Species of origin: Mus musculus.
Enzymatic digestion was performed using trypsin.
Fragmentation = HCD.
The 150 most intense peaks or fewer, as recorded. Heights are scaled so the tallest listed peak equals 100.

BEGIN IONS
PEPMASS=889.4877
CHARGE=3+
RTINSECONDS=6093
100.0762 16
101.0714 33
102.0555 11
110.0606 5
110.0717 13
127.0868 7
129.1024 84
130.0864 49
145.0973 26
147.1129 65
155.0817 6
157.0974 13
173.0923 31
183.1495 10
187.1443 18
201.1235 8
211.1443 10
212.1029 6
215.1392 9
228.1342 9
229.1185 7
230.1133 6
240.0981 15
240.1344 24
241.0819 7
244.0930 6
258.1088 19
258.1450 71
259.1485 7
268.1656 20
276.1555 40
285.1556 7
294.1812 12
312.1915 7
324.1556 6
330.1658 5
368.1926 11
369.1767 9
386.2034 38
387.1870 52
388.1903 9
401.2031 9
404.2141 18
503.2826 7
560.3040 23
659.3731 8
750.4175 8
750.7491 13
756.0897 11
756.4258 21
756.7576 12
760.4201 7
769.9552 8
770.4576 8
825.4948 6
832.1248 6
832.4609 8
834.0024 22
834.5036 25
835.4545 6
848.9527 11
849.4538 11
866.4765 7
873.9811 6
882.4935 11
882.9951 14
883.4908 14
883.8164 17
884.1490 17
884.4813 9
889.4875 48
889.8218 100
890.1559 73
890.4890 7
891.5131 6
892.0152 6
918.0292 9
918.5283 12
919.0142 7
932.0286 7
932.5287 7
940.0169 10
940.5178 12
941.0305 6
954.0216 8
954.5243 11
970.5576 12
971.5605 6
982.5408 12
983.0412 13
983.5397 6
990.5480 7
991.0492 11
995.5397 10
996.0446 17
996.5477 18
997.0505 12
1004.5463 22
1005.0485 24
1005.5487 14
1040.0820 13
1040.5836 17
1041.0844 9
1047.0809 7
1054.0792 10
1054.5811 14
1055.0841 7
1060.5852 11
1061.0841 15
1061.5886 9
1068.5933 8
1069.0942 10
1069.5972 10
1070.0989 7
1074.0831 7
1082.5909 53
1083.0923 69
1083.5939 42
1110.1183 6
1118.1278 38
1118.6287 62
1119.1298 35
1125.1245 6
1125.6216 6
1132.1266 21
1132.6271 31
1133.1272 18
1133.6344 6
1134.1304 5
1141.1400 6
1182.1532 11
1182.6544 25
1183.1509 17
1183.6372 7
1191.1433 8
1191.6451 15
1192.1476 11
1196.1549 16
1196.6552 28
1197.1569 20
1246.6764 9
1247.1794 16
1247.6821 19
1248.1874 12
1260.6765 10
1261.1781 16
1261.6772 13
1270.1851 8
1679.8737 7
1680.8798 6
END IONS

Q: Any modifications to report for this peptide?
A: None.

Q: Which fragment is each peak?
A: 101.0714 immonium Q; 102.0555 immonium E; 129.1024 y1-H2O; 130.0864 y1-NH3; 145.0973 a2; 147.1129 y1; 155.0817 b2-H2O; 157.0974 internal VG; 173.0923 b2; 183.1495 internal PL-CO; 187.1443 internal TI-CO; 201.1235 internal SL; 211.1443 internal PL; 215.1392 internal TI; 228.1342 internal NL; 229.1185 internal ID; 230.1133 internal QE-CO; 240.0981 internal QE-H2O; 244.0930 internal DQ; 258.1088 internal QE; 258.1450 y2-H2O; 259.1485 y2-H2O 13C; 268.1656 b3-H2O; 276.1555 y2; 285.1556 internal GVQ; 294.1812 internal PLT-H2O; 312.1915 internal PLT; 330.1658 internal TID; 386.2034 y3-H2O; 387.1870 y3-NH3; 388.1903 y3-NH3 13C; 401.2031 b4; 404.2141 y3; 503.2826 y4; 560.3040 y5; 659.3731 y6; 760.4201 y7; 825.4948 y15-NH3 2+; 832.1248 y22 3+; 832.4609 y22 3+ 13C; 834.0024 y15 2+; 834.5036 y15 2+ 13C; 848.9527 b15 2+; 849.4538 b15 2+ 13C; 882.9951 y16-NH3 2+; 883.4908 y16-NH3 2+ 13C; 889.4875 p 3+; 889.8218 p 3+ 13C; 890.1559 p 3+ 13C2; 890.4890 p 3+ 13C3; 891.5131 y16 2+; 892.0152 y16 2+ 13C; 954.0216 b17 2+; 954.5243 b17 2+ 13C; 970.5576 y9; 971.5605 y9 13C; 995.5397 b18-H2O 2+; 996.0446 b18-H2O 2+ 13C; 996.5477 b18-H2O 2+ 13C2; 997.0505 b18-H2O 2+ 13C3; 1004.5463 b18 2+; 1005.0485 b18 2+ 13C; 1005.5487 b18 2+ 13C2; 1054.0792 b19 2+; 1054.5811 b19 2+ 13C; 1055.0841 b19 2+ 13C2; 1074.0831 b20-NH3 2+; 1082.5909 b20 2+; 1083.0923 b20 2+ 13C; 1083.5939 b20 2+ 13C2; 1125.1245 y20-NH3 2+; 1125.6216 y20-NH3 2+ 13C; 1132.1266 b21 2+; 1132.6271 b21 2+ 13C; 1133.1272 b21 2+ 13C2; 1133.6344 b21 2+ 13C3; 1191.1433 y21 2+; 1191.6451 y21 2+ 13C; 1192.1476 y21 2+ 13C2; 1196.1549 b22 2+; 1196.6552 b22 2+ 13C; 1197.1569 b22 2+ 13C2; 1260.6765 b23 2+; 1261.1781 b23 2+ 13C; 1261.6772 b23 2+ 13C2; 1679.8737 b15-NH3; 1680.8798 b15-NH3 13C

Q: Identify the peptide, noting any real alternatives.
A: ATIDQNLEDLRRSLAPLTVGVQEK - secure